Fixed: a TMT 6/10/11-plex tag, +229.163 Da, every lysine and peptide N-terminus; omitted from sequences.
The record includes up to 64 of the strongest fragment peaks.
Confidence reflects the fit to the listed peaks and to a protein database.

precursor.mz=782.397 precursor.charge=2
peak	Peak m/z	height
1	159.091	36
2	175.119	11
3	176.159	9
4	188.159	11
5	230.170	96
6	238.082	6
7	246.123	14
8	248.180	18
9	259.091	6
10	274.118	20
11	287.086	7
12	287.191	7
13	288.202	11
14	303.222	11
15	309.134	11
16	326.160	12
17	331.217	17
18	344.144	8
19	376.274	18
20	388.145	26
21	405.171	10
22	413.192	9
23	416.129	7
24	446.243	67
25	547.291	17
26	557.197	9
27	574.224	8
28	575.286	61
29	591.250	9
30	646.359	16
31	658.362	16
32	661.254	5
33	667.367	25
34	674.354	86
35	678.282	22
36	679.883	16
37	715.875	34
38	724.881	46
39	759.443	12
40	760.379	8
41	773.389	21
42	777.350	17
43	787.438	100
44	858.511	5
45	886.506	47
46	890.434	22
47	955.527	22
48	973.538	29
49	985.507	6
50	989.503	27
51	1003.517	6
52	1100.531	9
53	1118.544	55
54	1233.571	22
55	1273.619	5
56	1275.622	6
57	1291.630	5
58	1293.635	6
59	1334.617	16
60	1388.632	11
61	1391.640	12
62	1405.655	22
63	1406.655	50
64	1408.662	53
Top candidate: TDEVLVSWRDD (confidence 99%)
Molecular formula: C65[13C]4H107N16[15N]O24; Cleavages seen: 10 of 10; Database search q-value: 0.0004; Protein match: Probable tRNA N6-adenosine threonylcarbamoyltransferase (Tcs3, Q9VV41); Protein positions: 337-347; Measured neutral mass: 1562.779 Da; Residues the ladder does not order: none
Peak identities: 787.438 (b5); 230.170 (cleaved tag); 674.354 (b4); 446.243 (b2); 575.286 (b3); 1118.544 (y9); 886.506 (b6); 159.091 (immonium W); 715.875 (b10++); 973.538 (b7); 989.503 (y8); 388.145 (y3-NH3); 1233.571 (y10); 678.282 (y5); 890.434 (y7); 955.527 (b7-H2O); 773.389 (parent-H2O++); 274.118 (internal SW); 777.350 (y6); 331.217 (b1); 547.291 (a3); 646.359 (a4); 658.362 (b9++); 246.123 (internal SW-CO); 759.443 (a5); 303.222 (a1); 405.171 (y3); 591.250 (y4); 1100.531 (y9-H2O); 574.224 (y4-NH3); 344.144 (internal DEV); 858.511 (a6); 661.254 (y5-NH3)

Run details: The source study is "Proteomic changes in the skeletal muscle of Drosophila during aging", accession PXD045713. This one is from Drosophila melanogaster. The digest was prepared with trypsin. Instrument = Orbitrap Fusion; fragmentation = HCD.